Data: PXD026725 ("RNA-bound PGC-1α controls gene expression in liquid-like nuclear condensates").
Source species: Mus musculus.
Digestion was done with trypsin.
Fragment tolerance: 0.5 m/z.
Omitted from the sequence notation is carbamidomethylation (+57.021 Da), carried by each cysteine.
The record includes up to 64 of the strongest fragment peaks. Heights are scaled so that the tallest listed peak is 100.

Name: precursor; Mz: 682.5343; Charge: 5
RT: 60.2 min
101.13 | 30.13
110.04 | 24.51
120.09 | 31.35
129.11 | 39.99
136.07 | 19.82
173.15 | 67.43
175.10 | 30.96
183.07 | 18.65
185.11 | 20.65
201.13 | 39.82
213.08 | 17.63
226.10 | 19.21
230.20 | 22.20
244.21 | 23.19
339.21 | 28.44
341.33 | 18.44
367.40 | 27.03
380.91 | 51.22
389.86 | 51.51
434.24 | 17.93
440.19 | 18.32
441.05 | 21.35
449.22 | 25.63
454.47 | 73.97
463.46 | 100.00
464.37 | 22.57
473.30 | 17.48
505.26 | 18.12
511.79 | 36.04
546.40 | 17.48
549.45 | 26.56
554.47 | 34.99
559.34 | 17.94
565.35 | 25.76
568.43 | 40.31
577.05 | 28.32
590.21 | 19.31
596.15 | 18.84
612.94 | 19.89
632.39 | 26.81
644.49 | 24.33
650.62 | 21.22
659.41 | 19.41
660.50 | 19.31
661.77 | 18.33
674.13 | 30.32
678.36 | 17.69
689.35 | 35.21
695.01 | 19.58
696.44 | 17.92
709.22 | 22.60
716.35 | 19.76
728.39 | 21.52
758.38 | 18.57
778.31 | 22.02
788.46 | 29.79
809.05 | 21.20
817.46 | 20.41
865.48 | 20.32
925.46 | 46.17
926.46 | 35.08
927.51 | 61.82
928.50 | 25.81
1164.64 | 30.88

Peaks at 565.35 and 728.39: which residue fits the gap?
Observed 163.04, residue mass 163.06, matched to tyrosine (Y).

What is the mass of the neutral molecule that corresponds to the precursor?
The value is 3407.635 Da, the product of (m/z − 1.00728) and 5.

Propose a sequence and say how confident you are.
RPASHQTFPLQQESGQTVECTVAQYFKDR
Confidence in the match: 0.99

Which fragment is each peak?
y_1 175.10, y_4 565.35, y_5 728.39, y_7 927.51, y_10++ 644.49, y_12++ 758.38, y_13++ 809.05, y_18+++ 716.35, b_5 549.45, b_6++ 339.21, b_7 778.31, b_7++ 389.86, b_8 925.46, b_8++ 463.46, b_9++ 511.79, b_10++ 568.43, b_12++ 696.44, a_1 129.11, a_2 226.10, b_11++ or b_17+++ 632.39, imm(H) 110.04, imm(F) 120.09, imm(Y) 136.07, b_8 isotope 926.46, y_7 isotope 928.50

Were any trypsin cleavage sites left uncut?
1, after K27.